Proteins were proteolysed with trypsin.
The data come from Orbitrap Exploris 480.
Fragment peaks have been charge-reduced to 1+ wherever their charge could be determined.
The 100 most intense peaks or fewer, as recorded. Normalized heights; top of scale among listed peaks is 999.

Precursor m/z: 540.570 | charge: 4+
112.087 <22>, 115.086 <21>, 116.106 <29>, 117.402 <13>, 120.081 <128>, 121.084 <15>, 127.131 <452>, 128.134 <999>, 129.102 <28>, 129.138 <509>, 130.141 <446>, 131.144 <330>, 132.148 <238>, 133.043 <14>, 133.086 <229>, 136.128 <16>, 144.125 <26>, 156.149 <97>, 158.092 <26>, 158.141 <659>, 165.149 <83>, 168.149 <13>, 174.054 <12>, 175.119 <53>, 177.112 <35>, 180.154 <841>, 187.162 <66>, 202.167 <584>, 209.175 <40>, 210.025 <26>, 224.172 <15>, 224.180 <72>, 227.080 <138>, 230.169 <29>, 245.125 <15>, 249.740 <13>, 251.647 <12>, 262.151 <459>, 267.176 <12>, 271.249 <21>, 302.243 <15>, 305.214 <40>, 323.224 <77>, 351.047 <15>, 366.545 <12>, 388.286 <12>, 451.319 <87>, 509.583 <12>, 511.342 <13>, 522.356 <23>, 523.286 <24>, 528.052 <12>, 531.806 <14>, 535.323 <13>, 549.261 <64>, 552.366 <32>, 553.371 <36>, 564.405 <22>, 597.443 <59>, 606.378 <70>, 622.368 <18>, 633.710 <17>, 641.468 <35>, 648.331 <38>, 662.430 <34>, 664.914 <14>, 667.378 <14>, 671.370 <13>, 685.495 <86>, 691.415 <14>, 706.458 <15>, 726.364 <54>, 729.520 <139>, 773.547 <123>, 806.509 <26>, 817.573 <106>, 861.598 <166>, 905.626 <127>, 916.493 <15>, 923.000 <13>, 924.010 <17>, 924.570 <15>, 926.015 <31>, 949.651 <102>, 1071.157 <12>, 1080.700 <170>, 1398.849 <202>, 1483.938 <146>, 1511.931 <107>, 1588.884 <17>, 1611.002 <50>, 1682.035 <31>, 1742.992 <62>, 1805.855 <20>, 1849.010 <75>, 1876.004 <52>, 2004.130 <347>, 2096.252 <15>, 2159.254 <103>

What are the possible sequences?
(tmtpro)-K(tmtpro)RPFFNIVATDSR, 0.99

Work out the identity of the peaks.
175.119 is y1 +R | 262.151 is y2 +S | 549.261 is y5 +ATD | 648.331 is y6 +V | 1398.849 is b6 | 1511.931 is b7 +I | 1611.002 is b8 +V | 1682.035 is b9 +A | 158.092 is y1-NH3 | 245.125 is y2-NH3 | 691.415 is b6-NH3^2 | 1483.938 is a7 | 2159.254 is prec | 112.087 is imm. R-NH3 | 120.081 is imm. F | 305.214 is tag ion | 127.131 is tag reporter | 128.134 is tag reporter | 129.138 is tag reporter | 130.141 is tag reporter | 131.144 is tag reporter | 132.148 is tag reporter | 121.084 is imm. F M+1

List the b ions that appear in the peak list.
b6, b7, b8 and b9.

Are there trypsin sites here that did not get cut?
The peptide has 1, after K1.